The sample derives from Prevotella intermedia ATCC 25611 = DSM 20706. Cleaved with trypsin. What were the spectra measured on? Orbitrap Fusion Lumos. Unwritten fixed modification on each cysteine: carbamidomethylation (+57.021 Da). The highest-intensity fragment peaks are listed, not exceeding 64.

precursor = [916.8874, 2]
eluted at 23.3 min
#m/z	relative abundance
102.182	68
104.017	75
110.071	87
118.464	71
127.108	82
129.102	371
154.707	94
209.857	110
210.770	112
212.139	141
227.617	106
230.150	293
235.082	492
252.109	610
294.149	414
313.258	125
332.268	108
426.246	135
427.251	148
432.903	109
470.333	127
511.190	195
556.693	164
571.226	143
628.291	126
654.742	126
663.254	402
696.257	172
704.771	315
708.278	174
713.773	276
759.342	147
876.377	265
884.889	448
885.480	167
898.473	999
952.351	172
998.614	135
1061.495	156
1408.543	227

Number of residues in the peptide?
Length: 15 residues.

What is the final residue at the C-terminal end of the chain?
Lysine (K)

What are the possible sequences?
NHGDFHEDCVNTIM(+15.99)K
Assignment confidence: 99%

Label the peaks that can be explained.
imm(H) = 110.071; y1-H2O = 129.102; y2-CH4SO = 230.150; b2-NH3 = 235.082; b2 = 252.109; y2 = 294.149; b9++ = 556.693; b5 = 571.226; b11-NH3++ = 654.742; b11++ = 663.254; b12-H2O++ = 704.771; b6 = 708.278; b12++ = 713.773; p-CH4SO++ = 884.889; b8 = 952.351; y9-CH4SO = 1061.495; b12-H2O = 1408.543

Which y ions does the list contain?
y2.

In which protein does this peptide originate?
NADPH-dependent 7-cyano-7-deazaguanine reductase (queF, A0A0H5B2C2), residues 87 to 101.